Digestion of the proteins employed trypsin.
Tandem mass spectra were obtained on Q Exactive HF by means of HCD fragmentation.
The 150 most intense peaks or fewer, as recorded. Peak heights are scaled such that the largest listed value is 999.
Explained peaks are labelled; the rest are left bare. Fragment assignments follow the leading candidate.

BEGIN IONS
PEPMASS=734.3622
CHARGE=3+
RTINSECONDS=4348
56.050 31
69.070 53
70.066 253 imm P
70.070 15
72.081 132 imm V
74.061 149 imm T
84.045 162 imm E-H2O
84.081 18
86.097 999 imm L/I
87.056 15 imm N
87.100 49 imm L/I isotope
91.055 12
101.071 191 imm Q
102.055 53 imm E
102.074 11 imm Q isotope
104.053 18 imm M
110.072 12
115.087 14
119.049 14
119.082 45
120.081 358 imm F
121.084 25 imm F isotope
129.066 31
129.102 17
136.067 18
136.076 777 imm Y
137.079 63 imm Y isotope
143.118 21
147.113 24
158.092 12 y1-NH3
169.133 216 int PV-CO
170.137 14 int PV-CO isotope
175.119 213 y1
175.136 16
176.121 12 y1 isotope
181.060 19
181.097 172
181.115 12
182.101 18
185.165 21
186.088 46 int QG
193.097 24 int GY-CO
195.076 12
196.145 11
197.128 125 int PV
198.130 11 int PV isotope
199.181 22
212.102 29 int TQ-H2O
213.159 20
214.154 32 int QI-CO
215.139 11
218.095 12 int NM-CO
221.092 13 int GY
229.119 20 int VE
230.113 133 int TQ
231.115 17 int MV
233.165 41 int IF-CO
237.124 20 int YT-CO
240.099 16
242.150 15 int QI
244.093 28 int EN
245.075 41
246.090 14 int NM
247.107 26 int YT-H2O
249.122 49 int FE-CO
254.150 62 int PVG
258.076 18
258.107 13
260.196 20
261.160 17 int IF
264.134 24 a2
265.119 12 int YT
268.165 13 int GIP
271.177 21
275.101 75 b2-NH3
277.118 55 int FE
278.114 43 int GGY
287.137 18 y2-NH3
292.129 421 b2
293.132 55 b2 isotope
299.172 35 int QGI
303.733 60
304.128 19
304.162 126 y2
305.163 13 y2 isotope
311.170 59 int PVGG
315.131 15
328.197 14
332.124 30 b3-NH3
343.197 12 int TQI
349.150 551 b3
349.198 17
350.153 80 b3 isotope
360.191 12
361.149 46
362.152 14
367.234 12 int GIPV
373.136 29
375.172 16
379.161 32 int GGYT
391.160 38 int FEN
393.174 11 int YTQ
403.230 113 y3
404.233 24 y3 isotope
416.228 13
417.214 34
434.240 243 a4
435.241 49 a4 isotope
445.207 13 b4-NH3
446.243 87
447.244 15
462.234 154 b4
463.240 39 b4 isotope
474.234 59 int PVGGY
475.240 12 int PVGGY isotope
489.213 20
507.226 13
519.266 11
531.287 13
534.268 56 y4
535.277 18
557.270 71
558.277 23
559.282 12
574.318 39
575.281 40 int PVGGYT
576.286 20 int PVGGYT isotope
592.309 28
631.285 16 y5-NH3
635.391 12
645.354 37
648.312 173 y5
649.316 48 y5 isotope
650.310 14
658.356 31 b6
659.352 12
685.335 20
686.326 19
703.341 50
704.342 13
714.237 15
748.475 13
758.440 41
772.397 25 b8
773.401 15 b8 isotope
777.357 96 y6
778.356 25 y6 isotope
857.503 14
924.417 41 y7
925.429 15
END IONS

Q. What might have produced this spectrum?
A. YQGIPVGGYTQIFENMVER (very strong)

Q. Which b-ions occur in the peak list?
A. b2, b3, b4, b6 and b8.

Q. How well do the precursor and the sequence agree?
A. The error is +1.1 ppm relative to the theoretical m/z of 734.3614.